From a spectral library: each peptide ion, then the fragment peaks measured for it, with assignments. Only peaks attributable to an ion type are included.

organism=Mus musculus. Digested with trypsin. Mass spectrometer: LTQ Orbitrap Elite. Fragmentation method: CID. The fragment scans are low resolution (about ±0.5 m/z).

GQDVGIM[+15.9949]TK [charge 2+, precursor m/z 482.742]
169.15 | 0.209 <b2-NH3>
186.16 | 0.789 <b2>
248.23 | 0.151 <y2>
284.25 | 0.226 <b3-NH3>
301.24 | 0.376 <b3>
395.23 | 0.450 <y3>
400.32 | 0.353 <b4>
565.41 | 1.000 <y5>
664.43 | 0.502 <y6>
779.50 | 0.599 <y7>
780.39 | 0.259 <y7 iso1>
Est. probability: 99%

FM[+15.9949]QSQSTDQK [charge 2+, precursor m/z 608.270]
257.26 | 0.175 <y2-H2O>
275.13 | 0.655 <y2>
295.16 | 1.000 <b2>
390.34 | 0.348 <y3>
423.34 | 0.192 <b3>
491.37 | 0.258 <y4>
510.51 | 0.233 <b4>
578.36 | 0.869 <y5>
579.43 | 0.201 <y5 iso1>
638.55 | 0.136 <b5>
689.55 | 0.146 <y6-NH3>
793.54 | 0.465 <y7>
904.61 | 0.265 <y8-NH3>
905.52 | 0.125 <y8-NH3 iso1>
921.58 | 0.621 <y8>
941.57 | 0.281 <b8>
942.58 | 0.121 <b8 iso1>
Est. probability: 99%

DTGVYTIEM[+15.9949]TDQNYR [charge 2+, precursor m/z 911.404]
256.08 | 0.206 <b3-H2O>
338.21 | 0.745 <y2>
355.24 | 0.439 <b4-H2O>
373.29 | 0.172 <b4>
452.38 | 0.852 <y3>
518.22 | 0.288 <b5-H2O>
536.23 | 0.717 <b5>
677.35 | 0.162 <y5-H2O>
796.72 | 1.000 <y6>
803.61 | 0.329 <y13++>
861.39 | 0.270 <b8-H2O>
862.39 | 0.160 <b8-H2O iso1>
943.54 | 0.945 <y7>
1072.53 | 0.829 <y8>
1630.80 | 0.716 <b14-NH3>
Est. probability: 99%